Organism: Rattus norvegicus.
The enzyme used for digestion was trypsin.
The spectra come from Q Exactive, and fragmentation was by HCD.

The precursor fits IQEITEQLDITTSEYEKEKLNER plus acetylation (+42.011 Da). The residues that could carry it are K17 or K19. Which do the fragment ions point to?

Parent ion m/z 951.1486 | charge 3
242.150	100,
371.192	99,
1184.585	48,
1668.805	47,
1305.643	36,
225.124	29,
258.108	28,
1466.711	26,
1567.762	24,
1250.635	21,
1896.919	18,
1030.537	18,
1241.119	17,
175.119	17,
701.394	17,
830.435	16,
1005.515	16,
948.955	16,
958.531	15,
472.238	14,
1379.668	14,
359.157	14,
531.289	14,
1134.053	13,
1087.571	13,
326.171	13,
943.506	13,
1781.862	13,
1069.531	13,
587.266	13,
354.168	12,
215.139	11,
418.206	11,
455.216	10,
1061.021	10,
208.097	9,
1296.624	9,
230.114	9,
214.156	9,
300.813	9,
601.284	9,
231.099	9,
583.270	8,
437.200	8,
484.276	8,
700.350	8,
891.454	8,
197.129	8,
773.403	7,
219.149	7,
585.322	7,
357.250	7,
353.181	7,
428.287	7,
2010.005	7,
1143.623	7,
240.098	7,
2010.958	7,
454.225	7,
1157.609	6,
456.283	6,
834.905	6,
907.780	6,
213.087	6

So it is K19: IQEITEQLDITTSEYEKEK[Acetyl]LNER. What is seen for y5 at 701.394 and y6 at 830.435 fits K19 and does not fit K17.

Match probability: 0.90
Annotated peaks:
175.119 y1
418.206 y3
531.289 y4
701.394 y5
830.435 y6
958.531 y7
1087.571 y8
1250.635 y9
1379.668 y10
1466.711 y11
1567.762 y12
1668.805 y13
834.905 y13^2
891.454 y14^2
1896.919 y15
948.955 y15^2
2010.005 y16
1005.515 y16^2
1069.531 y17^2
1134.053 y18^2
1184.585 y19^2
1241.119 y20^2
1305.643 y21^2
242.150 b2
371.192 b3
484.276 b4
585.322 b5
1061.021 y17-NH3^2
1296.624 y21-H2O^2
225.124 b2-NH3
353.181 b3-H2O
354.168 b3-NH3
214.156 a2
456.283 a4
197.129 internal-IT-H2O
213.087 internal-TE-H2O
215.139 internal-IT
230.114 internal-QE-CO
231.099 internal-TE
240.098 internal-QE-H2O
258.108 internal-QE
359.157 internal-TEQ
472.238 internal-QEIT